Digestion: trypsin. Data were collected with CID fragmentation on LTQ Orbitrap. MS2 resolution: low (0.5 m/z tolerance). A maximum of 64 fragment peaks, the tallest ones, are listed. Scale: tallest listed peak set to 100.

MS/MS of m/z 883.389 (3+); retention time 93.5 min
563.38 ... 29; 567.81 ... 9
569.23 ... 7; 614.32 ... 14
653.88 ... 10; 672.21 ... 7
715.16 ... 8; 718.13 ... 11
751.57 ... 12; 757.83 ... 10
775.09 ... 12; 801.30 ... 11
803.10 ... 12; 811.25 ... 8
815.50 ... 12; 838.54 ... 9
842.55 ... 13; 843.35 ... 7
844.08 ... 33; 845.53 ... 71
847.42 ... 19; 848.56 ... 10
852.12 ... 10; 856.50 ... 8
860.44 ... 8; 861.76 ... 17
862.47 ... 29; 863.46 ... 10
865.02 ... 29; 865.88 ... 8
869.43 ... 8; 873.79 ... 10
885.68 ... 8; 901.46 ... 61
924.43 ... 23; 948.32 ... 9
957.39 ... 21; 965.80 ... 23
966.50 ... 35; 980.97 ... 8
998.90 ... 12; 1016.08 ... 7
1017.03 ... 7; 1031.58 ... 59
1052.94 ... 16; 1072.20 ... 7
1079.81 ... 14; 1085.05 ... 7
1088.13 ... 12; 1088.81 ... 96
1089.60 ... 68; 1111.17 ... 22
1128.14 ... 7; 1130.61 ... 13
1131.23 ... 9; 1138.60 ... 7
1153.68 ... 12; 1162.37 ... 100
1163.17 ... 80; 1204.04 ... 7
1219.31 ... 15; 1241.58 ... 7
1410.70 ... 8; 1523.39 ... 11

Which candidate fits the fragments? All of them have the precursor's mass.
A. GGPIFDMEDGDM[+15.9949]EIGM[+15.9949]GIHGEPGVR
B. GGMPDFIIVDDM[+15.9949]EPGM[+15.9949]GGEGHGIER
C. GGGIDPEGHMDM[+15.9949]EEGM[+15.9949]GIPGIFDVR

A, GGPIFDMEDGDM[+15.9949]EIGM[+15.9949]GIHGEPGVR. The b and y ions that match come to 17 for A, 4 for B and 6 for C.

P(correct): 0.99
Fragment matches: 563.38 (y11²⁺ or y16³⁺); 569.23 (b6-H2O); 614.32 (y6); 718.13 (b7); 751.57 (y7); 757.83 (y14²⁺); 815.50 (y15²⁺); 844.08 (y16²⁺); 845.53 (y23³⁺); 847.42 (b8 or y8-NH3); 901.46 (y17²⁺); 965.80 (y18²⁺); 1031.58 (y19²⁺); 1088.81 (y20²⁺); 1111.17 (b21²⁺); 1153.68 (y21-H2O²⁺); 1162.37 (y21²⁺); 1219.31 (y22²⁺); 1410.70 (b13)